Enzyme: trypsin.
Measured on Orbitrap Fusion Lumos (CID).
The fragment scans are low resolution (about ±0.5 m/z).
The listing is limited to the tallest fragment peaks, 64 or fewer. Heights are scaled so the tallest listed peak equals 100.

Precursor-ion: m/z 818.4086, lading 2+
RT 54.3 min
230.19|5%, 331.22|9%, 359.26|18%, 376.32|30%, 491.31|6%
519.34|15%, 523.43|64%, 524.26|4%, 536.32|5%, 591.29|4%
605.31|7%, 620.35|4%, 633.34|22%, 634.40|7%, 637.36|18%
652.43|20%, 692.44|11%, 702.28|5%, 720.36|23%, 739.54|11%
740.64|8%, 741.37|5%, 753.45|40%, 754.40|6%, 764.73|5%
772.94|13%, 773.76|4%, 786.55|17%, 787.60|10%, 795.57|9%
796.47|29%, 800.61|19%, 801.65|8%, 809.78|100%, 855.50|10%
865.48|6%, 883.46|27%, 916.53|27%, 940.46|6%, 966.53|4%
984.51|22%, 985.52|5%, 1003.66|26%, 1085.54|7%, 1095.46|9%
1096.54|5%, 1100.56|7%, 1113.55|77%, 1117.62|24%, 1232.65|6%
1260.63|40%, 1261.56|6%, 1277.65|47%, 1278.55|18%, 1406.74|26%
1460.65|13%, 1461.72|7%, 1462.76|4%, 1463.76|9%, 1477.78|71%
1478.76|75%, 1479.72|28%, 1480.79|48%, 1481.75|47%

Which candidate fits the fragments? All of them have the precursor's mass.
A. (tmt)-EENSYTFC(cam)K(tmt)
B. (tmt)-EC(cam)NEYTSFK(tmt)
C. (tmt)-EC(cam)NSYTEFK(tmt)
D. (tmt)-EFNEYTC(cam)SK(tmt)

C, that is, (tmt)-EC(cam)NSYTEFK(tmt). Totals of matched b and y ions: 6 for A, 10 for B, 16 for C and 5 for D.

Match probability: 99%
Assignments:
y1	376.32
y2	523.43
y3	652.43
y4	753.45
y5	916.53
y6	1003.66
y7	1117.62
y8	1277.65
b1	359.26
b2	519.34
b3	633.34
b4	720.36
b5	883.46
b6	984.51
b7	1113.55
b8	1260.63
y7-17	1100.56
b4-18	702.28
b5-18	865.48
b6-18	966.53
b7-18	1095.46
a1	331.22
a2	491.31
a3	605.31
a7	1085.54
a8	1232.65
p-18(2+)	809.78
y2 isotope	524.26
y4 isotope	754.40
b8 isotope	1261.56
y8 isotope	1278.55